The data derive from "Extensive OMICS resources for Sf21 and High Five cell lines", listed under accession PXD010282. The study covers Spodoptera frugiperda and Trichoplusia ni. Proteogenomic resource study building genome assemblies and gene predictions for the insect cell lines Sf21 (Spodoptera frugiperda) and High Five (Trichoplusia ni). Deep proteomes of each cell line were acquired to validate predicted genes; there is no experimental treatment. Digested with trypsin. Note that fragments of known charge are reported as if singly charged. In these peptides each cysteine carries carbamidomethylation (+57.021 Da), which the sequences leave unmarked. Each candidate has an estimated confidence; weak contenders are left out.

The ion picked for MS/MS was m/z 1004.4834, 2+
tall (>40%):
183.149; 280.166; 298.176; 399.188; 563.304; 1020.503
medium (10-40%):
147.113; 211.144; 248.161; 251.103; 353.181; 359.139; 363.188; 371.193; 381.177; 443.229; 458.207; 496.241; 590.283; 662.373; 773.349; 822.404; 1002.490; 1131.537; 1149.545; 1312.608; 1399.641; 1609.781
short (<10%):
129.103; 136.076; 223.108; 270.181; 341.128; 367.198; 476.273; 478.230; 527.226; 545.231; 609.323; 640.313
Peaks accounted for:
147.113,y1
248.161,y2
363.188,y3
476.273,y4
563.304,y5
662.373,y6
822.404,y7
1020.503,y9
1149.545,y10
1312.608,y11
1399.641,y12
1609.781,y14
399.188,b4
496.241,b5
609.323,b6
129.103,y1-H2O
1002.490,y9-H2O
1131.537,y10-H2O
381.177,b4-H2O
478.230,b5-H2O
371.193,a4
183.149,int(LP-CO)
211.144,int(LP)
223.108,int(SY-CO)
251.103,int(SY)
280.166,int(SLP-H2O)
298.176,int(SLP)
341.128,int(PTC-H2O)
359.139,int(PTC)
458.207,int(PTCV)
590.283,int(PLSYE)
136.076,immonium Y
Putative peptide: [Gln->pyro-Glu]-QSSLPLSYEPTCVSIDTK
Probability correct: 99%
Close rivals: none close
Modifications: cyclisation to pyroglutamate on the N-terminus
Molecular formula: C87H138N20O32S
Mass error: +0.8 ppm
Share of listed intensity explained: 91%
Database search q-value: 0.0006
Measured neutral mass: 2006.952 Da